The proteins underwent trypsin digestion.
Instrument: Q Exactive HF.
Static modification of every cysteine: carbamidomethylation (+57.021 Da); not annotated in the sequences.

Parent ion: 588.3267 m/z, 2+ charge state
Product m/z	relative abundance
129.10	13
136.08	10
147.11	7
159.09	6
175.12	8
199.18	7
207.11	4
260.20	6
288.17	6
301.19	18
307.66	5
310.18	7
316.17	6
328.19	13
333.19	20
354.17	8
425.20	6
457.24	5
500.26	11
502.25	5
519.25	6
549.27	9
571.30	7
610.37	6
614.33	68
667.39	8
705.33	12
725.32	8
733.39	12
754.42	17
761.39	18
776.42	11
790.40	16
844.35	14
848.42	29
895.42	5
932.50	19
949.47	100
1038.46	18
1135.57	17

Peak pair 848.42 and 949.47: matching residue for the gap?
With a residue mass of 101.05, threonine (T) matches the gap of 101.05.

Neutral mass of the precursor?
1174.639 Da, obtained as 2 × (m/z − 1.00728).

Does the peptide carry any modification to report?
Negative.

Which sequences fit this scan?
LLTSFPVENR
Confidence: secure
Also possible: none

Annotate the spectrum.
{"949.47": "y8+", "614.33": "y5+", "848.42": "y7+", "761.39": "y6+", "175.12": "y1+", "199.18": "a2+", "307.66": "y5++"}